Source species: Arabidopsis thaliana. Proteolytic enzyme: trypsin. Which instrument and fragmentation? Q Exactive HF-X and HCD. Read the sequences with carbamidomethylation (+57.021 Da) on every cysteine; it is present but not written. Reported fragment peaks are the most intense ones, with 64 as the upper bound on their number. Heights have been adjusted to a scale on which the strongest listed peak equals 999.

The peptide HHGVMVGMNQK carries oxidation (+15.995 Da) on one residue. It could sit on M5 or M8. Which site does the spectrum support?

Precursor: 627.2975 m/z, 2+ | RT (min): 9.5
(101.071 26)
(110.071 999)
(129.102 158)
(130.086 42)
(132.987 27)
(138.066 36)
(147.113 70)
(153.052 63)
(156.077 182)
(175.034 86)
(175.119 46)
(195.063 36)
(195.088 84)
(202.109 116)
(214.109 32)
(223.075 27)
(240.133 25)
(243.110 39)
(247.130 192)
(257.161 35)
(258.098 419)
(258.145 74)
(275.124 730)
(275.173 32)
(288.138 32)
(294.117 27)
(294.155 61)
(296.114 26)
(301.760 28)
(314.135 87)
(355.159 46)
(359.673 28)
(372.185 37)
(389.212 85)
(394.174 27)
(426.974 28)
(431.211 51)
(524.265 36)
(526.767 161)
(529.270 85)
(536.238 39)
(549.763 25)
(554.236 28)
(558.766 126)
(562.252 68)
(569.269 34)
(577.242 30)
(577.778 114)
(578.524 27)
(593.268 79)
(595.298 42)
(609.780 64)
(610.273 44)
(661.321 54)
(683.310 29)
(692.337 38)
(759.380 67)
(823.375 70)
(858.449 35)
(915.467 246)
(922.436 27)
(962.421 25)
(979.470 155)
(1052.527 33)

Take b_5 at 562.252, y_5 at 593.268 and b_6 at 661.321: this evidence fits M8 and not M5. The site is M8: HHGVMVGM(ox)NQK.

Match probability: 99%
Peak identities: imm(H) at 110.07, b_2 at 275.12, y_9-64 at 915.47, a_2 at 247.13, y_10-64^2 at 526.77, y_1-18 at 129.10, y_9 at 979.47, y_10^2 at 558.77, b_3-18 at 314.14, y_5-64 at 529.27, y_3 at 389.21, int(HG) at 195.09, y_5 at 593.27, y_2-17 at 258.15, y_7 at 823.38, y_1 at 147.11, b_5 at 562.25, y_7-64 at 759.38, int(HGV) at 294.16, b_6 at 661.32, b_4 at 431.21, y_1-17 at 130.09, prec-64^2 at 595.30, int(NQ) at 243.11, y_6 at 692.34, y_3-17 at 372.19, y_2-18 at 257.16, y_8-64 at 858.45, y_10-64 at 1052.53, y_2 at 275.17, int(GVM) at 288.14, b_10^2 at 554.24, b_7^2 at 359.67, y_8 at 922.44, imm(Q) at 101.07